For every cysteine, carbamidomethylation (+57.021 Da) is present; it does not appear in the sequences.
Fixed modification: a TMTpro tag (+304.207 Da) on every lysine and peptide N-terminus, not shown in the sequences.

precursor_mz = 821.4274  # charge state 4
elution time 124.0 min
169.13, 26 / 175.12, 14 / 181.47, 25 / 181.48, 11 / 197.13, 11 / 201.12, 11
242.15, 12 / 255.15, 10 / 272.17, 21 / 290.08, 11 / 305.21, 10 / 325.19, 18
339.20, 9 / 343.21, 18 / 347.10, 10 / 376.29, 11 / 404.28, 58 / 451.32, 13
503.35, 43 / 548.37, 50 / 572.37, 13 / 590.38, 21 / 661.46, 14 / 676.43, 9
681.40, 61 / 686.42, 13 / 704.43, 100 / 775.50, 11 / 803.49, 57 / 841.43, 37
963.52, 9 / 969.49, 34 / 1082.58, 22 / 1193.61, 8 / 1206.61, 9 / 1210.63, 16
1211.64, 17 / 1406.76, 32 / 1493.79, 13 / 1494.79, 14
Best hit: VVSNVCEGGVDLQQSPVQLQCPLQAPR (99%)
Modifications: only the fixed ones; Explained intensity: 86%; Bonds covered: 17 of 26; Source protein: VPS10 domain-containing receptor SorCS2 (Sorcs2, Q9EPR5); Position in protein: 755-781
Fragment annotation: 175.12 is y1 | 272.17 is y2 | 343.21 is y3 | 681.40 is y6 | 841.43 is y7 | 969.49 is y8 | 1082.58 is y9 | 1210.63 is y10 | 1406.76 is y12 | 1493.79 is y13 | 404.28 is b1 | 503.35 is b2 | 590.38 is b3 | 704.43 is b4 | 803.49 is b5 | 963.52 is b6 | 1206.61 is b9 | 255.15 is y2-NH3 | 1193.61 is y10-NH3 | 572.37 is b3-H2O | 686.42 is b4-H2O | 376.29 is a1 | 676.43 is a4 | 775.50 is a5 | 169.13 is internal-PV-CO | 197.13 is internal-PV | 242.15 is internal-LQ | 290.08 is internal-CE | 325.19 is internal-PVQ | 339.20 is internal-PLQ | 347.10 is internal-CEG | 305.21 is tag ion | 1211.64 is y10 M+1 | 1494.79 is y13 M+1

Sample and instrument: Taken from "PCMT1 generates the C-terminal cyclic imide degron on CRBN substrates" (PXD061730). Species listed for the study: Homo sapiens and Mus musculus. The sample: run type: fraction series; material: hippocampus; tmt channels: wild type and Crbn knockout mice (4 each); fraction: 10. Proteolytic enzyme: trypsin. The mass spectrometer used was Orbitrap Eclipse, with HCD as the fragmentation method.